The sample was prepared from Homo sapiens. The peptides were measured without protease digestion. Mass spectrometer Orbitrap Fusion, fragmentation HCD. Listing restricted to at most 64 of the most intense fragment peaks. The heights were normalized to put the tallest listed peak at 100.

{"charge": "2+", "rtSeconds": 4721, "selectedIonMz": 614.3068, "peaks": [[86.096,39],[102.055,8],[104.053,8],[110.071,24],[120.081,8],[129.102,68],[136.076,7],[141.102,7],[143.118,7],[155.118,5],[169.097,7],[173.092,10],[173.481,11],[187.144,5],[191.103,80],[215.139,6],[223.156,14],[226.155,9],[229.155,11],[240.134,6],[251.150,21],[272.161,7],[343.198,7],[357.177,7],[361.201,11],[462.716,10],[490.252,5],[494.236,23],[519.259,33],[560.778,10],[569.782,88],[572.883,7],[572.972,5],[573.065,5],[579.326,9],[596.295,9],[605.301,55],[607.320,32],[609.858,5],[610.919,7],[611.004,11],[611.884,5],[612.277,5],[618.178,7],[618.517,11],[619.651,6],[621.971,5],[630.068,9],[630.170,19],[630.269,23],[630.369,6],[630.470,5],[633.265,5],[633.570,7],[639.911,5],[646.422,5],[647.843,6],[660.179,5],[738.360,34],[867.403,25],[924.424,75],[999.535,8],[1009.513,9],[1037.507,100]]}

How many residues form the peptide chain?
Number of residues: 11.

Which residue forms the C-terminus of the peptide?
Alanine, written A.

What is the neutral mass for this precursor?
From (m/z − 1.00728) × 2 we get 1226.599 Da.

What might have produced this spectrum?
HLQDLMEGLTA
Match confidence: secure
Other candidates: none found

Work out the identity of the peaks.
{"191.103": "y2", "490.252": "y5", "251.150": "b2", "494.236": "b4", "607.320": "b5", "738.360": "b6", "867.403": "b7", "924.424": "b8", "462.716": "b8 2+", "1037.507": "b9", "519.259": "b9 2+", "569.782": "b10 2+", "173.092": "y2-H2O", "343.198": "y4-H2O", "361.201": "b3-H2O", "560.778": "b10-H2O 2+", "223.156": "a2", "579.326": "a5", "1009.513": "a9", "605.301": "prec-H2O 2+", "187.144": "internal LT-CO", "215.139": "internal LT", "272.161": "internal GLT", "357.177": "internal LQD", "86.096": "imm. L/I", "102.055": "imm. E", "104.053": "imm. M", "110.071": "imm. H"}

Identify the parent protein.
DNA topoisomerase 1 (TOP1, P11387), residues 576 to 586.

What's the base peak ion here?
The annotation at m/z 1037.507 is b9, which stands for the first 9 residues (HLQDLMEGL), charge 1+.

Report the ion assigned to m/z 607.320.
Assignment for m/z 607.320: b5, i.e. the first 5 residues (HLQDL), charge 1+.